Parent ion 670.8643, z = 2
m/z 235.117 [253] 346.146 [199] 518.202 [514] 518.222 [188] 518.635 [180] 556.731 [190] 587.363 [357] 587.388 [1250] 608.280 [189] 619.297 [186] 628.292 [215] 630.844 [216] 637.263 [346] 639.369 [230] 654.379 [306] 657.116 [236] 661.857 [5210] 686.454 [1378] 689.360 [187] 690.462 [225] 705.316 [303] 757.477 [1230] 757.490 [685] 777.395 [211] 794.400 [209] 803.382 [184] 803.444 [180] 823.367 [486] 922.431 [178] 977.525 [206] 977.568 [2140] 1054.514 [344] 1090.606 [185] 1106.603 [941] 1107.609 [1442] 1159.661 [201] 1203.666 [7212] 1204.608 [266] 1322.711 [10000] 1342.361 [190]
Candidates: none found

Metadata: In terms of species, the sample is from Mus musculus. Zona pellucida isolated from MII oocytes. Sample conditions: material: zona pellucida from MII oocytes. For digestion, trypsin was used.